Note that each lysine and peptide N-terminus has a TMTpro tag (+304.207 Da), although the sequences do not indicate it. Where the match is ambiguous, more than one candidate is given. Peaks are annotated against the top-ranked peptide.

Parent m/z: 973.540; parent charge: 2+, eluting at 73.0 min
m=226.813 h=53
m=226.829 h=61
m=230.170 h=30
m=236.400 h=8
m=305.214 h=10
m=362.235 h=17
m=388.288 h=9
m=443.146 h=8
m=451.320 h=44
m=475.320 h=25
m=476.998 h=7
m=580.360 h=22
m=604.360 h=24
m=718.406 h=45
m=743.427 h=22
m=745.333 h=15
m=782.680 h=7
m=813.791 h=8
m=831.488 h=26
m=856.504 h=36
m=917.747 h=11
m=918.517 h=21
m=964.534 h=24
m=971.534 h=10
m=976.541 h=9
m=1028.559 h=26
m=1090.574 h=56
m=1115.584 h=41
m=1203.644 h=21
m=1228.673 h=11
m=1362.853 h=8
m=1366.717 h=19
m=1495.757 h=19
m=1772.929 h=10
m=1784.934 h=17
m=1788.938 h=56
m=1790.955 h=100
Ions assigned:
1090.574,b8
718.406,b4
451.320,y1
1115.584,y7
856.504,y4
831.488,b5
1028.559,y6
475.320,b2
604.360,b3
964.534,prec-H2O 2+
743.427,y3
580.360,y2
1203.644,b9
918.517,b6
1495.757,b11
1366.717,b10
362.235,b1
1228.673,y8
305.214,tag ion
971.534,y5
Interpretation: GLENLSGDLYEK
Confidence: almost certain, 99%
Mods: only the fixed ones | Elemental formula: C74[13C]14H142N16[15N]4O28 | Theoretical neutral mass: 1945.0654 Da | Cleavages seen: 11 of 11 | Residues whose order the peaks leave open: none

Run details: Enzyme used for proteolysis: trypsin. The measurements were made on Orbitrap Fusion Lumos.